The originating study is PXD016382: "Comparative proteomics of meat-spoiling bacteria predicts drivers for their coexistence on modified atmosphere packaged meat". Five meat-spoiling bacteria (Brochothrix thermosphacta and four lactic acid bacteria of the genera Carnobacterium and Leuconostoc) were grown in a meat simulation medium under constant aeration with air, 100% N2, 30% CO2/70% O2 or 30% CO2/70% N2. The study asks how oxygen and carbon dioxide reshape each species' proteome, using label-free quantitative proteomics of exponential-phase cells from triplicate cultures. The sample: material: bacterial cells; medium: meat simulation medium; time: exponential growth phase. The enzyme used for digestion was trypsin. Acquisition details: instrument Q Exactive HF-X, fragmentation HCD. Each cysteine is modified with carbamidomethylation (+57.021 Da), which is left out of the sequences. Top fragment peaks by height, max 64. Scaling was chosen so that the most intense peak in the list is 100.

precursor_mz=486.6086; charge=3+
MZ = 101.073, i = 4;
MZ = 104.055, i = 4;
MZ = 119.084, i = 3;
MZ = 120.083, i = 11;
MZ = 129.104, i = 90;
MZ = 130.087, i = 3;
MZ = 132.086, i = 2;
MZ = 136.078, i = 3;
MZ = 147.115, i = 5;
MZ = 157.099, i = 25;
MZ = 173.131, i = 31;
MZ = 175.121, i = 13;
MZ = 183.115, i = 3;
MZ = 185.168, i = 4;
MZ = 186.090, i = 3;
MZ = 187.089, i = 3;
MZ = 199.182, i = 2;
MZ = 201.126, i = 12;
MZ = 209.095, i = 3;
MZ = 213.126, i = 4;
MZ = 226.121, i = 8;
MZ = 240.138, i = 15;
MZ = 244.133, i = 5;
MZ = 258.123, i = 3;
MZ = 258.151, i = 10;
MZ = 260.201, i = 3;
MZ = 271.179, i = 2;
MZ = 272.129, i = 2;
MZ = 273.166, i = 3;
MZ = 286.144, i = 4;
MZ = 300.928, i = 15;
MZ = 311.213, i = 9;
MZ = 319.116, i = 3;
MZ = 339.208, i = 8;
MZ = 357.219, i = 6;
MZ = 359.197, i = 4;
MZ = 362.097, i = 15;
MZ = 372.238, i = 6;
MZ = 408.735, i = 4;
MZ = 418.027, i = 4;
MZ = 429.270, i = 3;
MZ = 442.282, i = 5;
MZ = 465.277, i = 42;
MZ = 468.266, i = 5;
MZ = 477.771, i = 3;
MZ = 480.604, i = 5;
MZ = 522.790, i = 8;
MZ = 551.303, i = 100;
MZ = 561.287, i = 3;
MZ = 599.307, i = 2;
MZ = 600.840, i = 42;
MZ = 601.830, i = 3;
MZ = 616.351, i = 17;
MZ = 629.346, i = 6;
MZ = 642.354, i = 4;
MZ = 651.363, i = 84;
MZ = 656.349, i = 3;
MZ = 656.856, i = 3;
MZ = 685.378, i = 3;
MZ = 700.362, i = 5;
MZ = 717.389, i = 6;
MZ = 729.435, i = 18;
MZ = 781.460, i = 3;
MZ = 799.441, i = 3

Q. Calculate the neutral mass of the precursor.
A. 1456.804 Da, calculated as (m/z − 1.00728) × 3.

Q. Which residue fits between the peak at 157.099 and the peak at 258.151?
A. The step is 101.052; threonine (T) has residue mass 101.048 and matches it.

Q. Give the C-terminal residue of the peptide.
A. Arginine [R].

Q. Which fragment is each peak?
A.
175.121,y1 +R
717.389,y6
359.197,y6^2+
408.735,y7^2+ +V
465.277,y8^2+ +L
522.790,y9^2+ +D
551.303,y10^2+ +G
600.840,y11^2+ +V
651.363,y12^2+ +T
157.099,b2 +GV
258.151,b3 +T
357.219,b4 +V
642.354,b7 +GDL
700.362,y6-17
799.441,y7-17
240.138,b3-18
339.208,b4-18
129.104,a2
480.604,p-18^3+
173.131,int. VT-28
183.115,int. VT-18
201.126,int. VT
272.129,int. VGD
286.144,int. GDL
104.055,M immonium

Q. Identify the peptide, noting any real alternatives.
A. GVTVGDLVTMPGRR
Match confidence: secure, 99%
Next best: none in contention

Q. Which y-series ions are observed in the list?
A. y1, y6, y7, y8, y9, y10, y11 and y12.